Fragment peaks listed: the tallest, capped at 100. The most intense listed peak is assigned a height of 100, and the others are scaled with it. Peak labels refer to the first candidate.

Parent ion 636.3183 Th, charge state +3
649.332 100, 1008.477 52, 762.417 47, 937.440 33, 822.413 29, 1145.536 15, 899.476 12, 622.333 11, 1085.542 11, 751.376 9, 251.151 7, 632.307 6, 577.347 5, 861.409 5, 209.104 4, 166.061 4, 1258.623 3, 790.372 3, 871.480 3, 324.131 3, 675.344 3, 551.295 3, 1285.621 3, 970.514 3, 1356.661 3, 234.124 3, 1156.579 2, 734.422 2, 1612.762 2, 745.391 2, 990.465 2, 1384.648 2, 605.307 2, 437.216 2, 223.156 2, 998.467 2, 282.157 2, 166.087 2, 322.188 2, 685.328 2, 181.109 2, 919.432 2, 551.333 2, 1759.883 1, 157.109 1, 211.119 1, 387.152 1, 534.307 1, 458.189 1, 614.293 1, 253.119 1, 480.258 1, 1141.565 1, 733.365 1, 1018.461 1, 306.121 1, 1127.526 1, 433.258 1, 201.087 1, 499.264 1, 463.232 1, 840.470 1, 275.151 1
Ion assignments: 166.087 y1 | 181.109 int(HA-CO) | 201.087 int(AE) | 209.104 int(HA) | 223.156 int(IH-CO) | 251.151 int(IH) | 253.119 y2 | 322.188 int(IHA) | 324.131 int(HAD) | 387.152 int(ADAE) | 433.258 b3 | 437.216 int(DIHA) | 463.232 y4-NH3 | 480.258 y4 | 534.307 b4 | 551.295 y5 | 605.307 y6-NH3 | 622.333 y6 | 632.307 b5-NH3 | 649.332 b5 | 733.365 y7-H2O | 734.422 a6 | 745.391 b6-NH3 | 751.376 y7 | 762.417 b6 | 822.413 y8 | 871.480 a7 | 899.476 b7 | 919.432 y9-H2O | 937.440 y9 | 970.514 b8 | 990.465 y10-H2O | 1008.477 y10 | 1085.542 b9 | 1127.526 y11-H2O | 1145.536 y11 | 1156.579 b10 | 1258.623 y12 | 1285.621 b11 | 1356.661 b12
Proposed peptides:
#1 RYLTDIHADAEAARASF - very high, 99%
Modifications: none | Monoisotopic mass: 1905.9333 Da | Share of listed intensity explained: 89% | Cleavages seen: 13 of 16 | Organism: Caenorhabditis elegans | Measured neutral mass: 1905.933 Da | Residues the ladder does not order: R1-L3, R14-A15

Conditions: The specimen is from Caenorhabditis elegans. Conditions of this sample: strain: syp-4::ha(ie29); gfp::cosa-1(meIs8); genotype: HA-tagged SYP-4, GFP-tagged COSA-1; material: meiotic nuclei from germline; time: young adult (48 hours after L1); medium: peptone-enriched nematode growth medium with E. coli OP50; treatment: bait: anti-HA antibody (SYP-4::HA); extract: anti-HA immunoprecipitation, in-gel digestion. Proteolysis was carried out with chymotrypsin.